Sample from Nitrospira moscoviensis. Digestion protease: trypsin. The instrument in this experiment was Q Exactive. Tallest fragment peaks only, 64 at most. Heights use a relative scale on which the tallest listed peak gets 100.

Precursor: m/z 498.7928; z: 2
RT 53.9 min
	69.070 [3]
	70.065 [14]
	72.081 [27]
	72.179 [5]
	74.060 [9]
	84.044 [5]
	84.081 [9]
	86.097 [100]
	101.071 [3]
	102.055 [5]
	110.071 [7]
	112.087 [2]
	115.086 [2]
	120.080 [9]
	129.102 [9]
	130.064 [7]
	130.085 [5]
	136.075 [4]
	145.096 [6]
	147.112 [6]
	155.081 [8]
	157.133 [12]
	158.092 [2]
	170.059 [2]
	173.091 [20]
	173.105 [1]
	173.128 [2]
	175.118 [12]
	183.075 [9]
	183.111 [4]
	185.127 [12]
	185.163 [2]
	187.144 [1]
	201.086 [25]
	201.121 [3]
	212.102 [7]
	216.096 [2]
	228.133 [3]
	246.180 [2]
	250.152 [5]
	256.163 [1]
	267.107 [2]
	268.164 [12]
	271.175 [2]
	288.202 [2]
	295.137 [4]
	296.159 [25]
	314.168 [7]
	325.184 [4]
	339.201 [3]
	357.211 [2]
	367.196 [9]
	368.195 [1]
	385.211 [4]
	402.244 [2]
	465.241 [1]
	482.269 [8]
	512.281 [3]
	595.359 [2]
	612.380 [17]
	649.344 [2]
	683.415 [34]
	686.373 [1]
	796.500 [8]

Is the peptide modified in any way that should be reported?
None.

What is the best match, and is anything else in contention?
EAIALPNIR 0.99

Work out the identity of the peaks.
{"immonium P": 70.065, "immonium E-H2O": 84.044, "immonium L/I": 86.097, "a(1)": 102.055, "immonium R-NH3": 112.087, "int(AI-CO)": 157.133, "y(1)-NH3": 158.092, "a(2)": 173.091, "y(1)": 175.118, "b(2)-H2O": 183.075, "int(AI)": 185.127, "b(2)": 201.086, "int(PN)": 212.102, "int(NI)": 228.133, "y(4)^2": 250.152, "int(AIA)": 256.163, "y(2)-NH3": 271.175, "y(2)": 288.202, "b(3)-H2O": 296.159, "b(3)": 314.168, "int(LPN)": 325.184, "b(4)-H2O": 367.196, "y(3)": 402.244, "y(4)-NH3": 482.269, "y(5)-NH3": 595.359, "y(5)": 612.380, "y(6)": 683.415, "y(7)": 796.500}

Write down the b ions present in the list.
b2 and b3.